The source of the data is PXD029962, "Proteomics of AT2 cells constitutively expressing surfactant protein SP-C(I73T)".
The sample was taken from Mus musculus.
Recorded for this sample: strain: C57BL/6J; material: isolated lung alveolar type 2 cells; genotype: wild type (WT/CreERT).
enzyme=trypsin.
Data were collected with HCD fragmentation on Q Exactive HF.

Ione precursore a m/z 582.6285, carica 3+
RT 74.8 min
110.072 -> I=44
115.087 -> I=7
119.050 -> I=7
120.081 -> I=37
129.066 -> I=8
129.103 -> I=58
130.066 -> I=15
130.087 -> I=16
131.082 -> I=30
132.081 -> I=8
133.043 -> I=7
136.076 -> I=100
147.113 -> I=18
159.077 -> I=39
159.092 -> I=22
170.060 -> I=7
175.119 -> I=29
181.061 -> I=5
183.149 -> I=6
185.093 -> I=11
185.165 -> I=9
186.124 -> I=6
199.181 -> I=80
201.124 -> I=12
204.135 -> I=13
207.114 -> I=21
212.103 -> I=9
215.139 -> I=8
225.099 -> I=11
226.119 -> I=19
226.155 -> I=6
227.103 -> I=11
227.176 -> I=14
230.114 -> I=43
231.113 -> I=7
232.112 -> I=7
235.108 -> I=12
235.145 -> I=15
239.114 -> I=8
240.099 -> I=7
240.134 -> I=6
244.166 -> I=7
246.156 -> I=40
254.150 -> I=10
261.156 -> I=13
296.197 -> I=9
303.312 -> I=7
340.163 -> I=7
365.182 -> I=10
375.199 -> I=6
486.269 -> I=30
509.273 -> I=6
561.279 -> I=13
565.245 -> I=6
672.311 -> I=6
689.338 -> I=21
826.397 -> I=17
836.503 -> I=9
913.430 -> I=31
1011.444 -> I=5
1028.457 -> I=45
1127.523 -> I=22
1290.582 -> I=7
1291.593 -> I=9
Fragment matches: 175.119 y1, 246.156 y2, 375.199 y3, 561.279 y4, 689.338 y5, 826.397 y6, 913.430 y7, 1028.457 y8, 1127.523 y9, 1290.582 y10, 227.176 b2, 672.311 y5-17, 296.197 b3-18, 199.181 a2, 131.082 int. SA-28, 159.077 int. SA, 201.124 int. LS, 207.114 int. AY-28, 212.103 int. SAA-18, 225.099 int. SH, 230.114 int. SAA, 235.108 int. AY, 110.072 imm H, 136.076 imm Y, 159.092 imm W, 1291.593 y10 isotope
Shortlist:
1) LLSAAYVDSHQWEAR	99%
Modified residues: none | Chemical formula: C78H116N22O24 | Calculated mass: 1744.8533 Da | Explained intensity: 61% | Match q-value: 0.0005 | Protein's organism: Mus musculus | Residues whose order the peaks leave open: S3-A5